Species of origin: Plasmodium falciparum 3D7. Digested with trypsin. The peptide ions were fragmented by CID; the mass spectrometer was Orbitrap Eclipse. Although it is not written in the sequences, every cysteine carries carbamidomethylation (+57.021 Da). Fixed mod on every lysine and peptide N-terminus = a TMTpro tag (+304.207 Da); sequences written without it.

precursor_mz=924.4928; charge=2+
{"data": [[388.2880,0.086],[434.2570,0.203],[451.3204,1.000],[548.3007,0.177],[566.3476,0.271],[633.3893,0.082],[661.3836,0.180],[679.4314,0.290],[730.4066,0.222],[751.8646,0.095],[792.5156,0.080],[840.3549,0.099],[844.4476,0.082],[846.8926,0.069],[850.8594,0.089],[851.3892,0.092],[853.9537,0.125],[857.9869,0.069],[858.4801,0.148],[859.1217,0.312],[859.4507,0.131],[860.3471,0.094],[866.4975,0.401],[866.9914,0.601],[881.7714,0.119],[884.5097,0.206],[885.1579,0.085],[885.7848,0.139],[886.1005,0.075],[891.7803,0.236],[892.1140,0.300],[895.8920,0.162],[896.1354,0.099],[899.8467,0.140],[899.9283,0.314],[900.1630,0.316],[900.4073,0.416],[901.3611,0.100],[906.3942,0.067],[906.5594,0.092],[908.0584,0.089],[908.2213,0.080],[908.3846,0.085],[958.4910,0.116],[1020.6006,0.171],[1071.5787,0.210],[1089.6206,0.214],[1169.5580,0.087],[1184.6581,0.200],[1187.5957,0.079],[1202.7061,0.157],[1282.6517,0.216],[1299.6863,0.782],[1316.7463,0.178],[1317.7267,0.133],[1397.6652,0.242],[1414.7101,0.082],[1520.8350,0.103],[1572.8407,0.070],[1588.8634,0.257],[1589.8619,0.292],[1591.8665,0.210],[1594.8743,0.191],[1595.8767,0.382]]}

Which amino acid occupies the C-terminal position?
K, that is, lysine.

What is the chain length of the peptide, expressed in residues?
10 residues long.

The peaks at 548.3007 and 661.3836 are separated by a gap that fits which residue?
The spacing comes out at 113.0829. That corresponds to leucine or isoleucine (L/I), residue mass 113.0841.

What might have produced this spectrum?
ENIS(+79.97)NNILDK
Estimated probability: 0.99

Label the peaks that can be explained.
434.2570 b1+ | 451.3204 y1+ | 548.3007 b2+ | 566.3476 y2+ | 633.3893 a3+ | 661.3836 b3+ | 679.4314 y3+ | 730.4066 b4-H3PO4+ | 792.5156 y4+ | 844.4476 b5-H3PO4+ | 906.5594 y5+ | 958.4910 b6-H3PO4+ | 1020.6006 y6+ | 1071.5787 b7-H3PO4+ | 1089.6206 y7-H3PO4+ | 1169.5580 b7+ | 1184.6581 b8-H3PO4+ | 1187.5957 y7+ | 1202.7061 y8-H3PO4+ | 1299.6863 b9-H3PO4+ | 1316.7463 y9-H3PO4+ | 1397.6652 b9+

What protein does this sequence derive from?
CCAAT-box DNA binding protein subunit B (PF3D7_0829000, Q8IBC1), residues 1553 to 1562.

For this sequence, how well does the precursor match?
The theoretical value, m/z 924.4916, yields a relative error of +1.3 ppm.